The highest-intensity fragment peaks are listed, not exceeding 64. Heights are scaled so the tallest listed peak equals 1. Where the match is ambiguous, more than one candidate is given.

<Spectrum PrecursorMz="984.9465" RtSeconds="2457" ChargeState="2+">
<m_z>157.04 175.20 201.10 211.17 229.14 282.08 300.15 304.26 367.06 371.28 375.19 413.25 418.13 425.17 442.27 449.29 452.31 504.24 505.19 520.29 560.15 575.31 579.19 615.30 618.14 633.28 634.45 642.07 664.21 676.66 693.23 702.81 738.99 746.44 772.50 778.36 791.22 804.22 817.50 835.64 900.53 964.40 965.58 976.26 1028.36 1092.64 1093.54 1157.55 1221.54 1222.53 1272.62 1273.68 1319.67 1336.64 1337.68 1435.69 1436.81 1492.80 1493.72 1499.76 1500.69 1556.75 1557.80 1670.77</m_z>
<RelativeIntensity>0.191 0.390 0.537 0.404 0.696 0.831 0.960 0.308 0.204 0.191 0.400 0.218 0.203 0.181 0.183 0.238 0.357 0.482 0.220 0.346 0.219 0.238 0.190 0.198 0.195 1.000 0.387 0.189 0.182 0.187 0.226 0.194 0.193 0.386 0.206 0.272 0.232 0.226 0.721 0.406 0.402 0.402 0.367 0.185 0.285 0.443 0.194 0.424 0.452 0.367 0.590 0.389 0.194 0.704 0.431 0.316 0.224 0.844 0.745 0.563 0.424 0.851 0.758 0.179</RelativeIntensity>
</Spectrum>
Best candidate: EVALGYDEQM[+15.9949]AIEEAER, 99%
Mods: oxidation on M10; Error: +0.1 ppm; From protein: Glutamate synthase (NADPH), homotetrameric (Ccel_2545, B8I6A8); Protein positions: 25-41; Precursor neutral mass: 1967.878 Da; Order not fixed by the main ion series: E1-V2, Y6-D7, I12-E13
Assigned peaks: 157.04: y1-H2O, 175.20: y1, 201.10: a2, 211.17: b2-H2O, 229.14: b2, 282.08: b3-H2O, 300.15: b3, 304.26: y2, 375.19: y3, 413.25: b4, 442.27: a5, 452.31: b5-H2O, 504.24: y4, 505.19: y4 isotope, 615.30: b6-H2O or y5-H2O, 633.28: y5 or b6, 746.44: y6, 817.50: y7, 835.64: y14++, 964.40: y8, 976.26: prec-H2O++, 1092.64: y9, 1093.54: y9 isotope, 1221.54: y10, 1222.53: y10 isotope, 1319.67: b12-NH3 or y11-NH3, 1336.64: y11 or b12, 1499.76: y12, 1500.69: y12 isotope, 1556.75: y13, 1557.80: y13 isotope

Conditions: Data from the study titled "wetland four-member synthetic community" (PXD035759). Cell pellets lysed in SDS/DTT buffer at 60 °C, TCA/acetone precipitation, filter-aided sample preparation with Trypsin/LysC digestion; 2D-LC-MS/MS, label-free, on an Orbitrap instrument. Sample conditions: organism: Ruminiclostridium cellulolyticum + Desulfovibrio vulgaris + Methanospirillum hungatei + Methanosaeta concilii; strain: H10 + Hildenborough + JF-1 + GP6; material: cells (quad-culture cell pellet); medium: modified VM medium with 10 g/L cellulose. enzyme=trypsin. Acquisition details: instrument LTQ Orbitrap Elite, fragmentation HCD. Fragment m/z values are accurate only to about 0.5.